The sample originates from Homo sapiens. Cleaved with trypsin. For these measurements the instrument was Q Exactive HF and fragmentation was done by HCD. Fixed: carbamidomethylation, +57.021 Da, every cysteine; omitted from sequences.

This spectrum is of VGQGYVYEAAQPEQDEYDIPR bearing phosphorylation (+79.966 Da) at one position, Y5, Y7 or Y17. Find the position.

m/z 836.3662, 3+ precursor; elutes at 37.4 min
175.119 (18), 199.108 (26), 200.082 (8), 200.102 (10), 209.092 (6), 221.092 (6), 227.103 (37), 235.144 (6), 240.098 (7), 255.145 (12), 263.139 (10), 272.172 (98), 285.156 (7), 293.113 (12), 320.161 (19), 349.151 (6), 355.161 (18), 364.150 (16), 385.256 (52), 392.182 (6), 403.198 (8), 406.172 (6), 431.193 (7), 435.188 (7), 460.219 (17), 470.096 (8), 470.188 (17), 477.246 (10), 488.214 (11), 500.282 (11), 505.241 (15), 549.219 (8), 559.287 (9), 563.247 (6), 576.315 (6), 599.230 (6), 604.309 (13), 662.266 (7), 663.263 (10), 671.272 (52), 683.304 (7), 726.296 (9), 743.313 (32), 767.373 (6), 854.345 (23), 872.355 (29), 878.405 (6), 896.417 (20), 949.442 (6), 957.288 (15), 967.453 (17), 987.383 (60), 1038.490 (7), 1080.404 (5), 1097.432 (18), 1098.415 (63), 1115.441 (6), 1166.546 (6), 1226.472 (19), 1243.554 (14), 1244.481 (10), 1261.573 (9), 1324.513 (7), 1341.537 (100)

y10 2+ at 671.272, y7 at 987.383 and y10 at 1341.537: consistent with Y17, not with Y7. ion(s): y10 2+ at 671.272, y7 at 987.383 and y10 at 1341.537 | fits: Y17 | does not fit: Y5. The position is Y17, as in VGQGYVYEAAQPEQDEY(ph)DIPR.

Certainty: 99%
Fragment assignments:
  175.119 y1
  199.108 internal PE-CO
  200.102 internal AQ
  209.092 internal PE-H2O
  221.092 internal GY
  227.103 internal PE
  235.144 internal YV-CO
  255.145 y2-NH3
  263.139 internal YV
  272.172 y2
  285.156 b3
  293.113 internal YE
  320.161 internal GYV
  349.151 internal QGY
  355.161 internal QPE
  364.150 internal YEA
  385.256 y3
  392.182 internal VYE
  406.172 internal GQGY
  435.188 internal YEAA
  470.188 internal PEQD
  477.246 a5
  488.214 b5-NH3
  500.282 y4
  505.241 b5
  549.219 y8-H2O 2+
  576.315 a6
  599.230 internal PEQDE
  604.309 b6
  662.266 y10-H2O 2+
  671.272 y10 2+
  743.313 y5
  767.373 b7
  854.345 y6-H2O
  872.355 y6
  878.405 b8-H2O
  896.417 b8
  949.442 b9-H2O
  967.453 b9
  987.383 y7
  1038.490 b10
  1097.432 y8-H2O
  1098.415 y8-NH3
  1115.441 y8
  1166.546 b11
  1226.472 y9-H2O
  1244.481 y9
  1324.513 y10-NH3
  1341.537 y10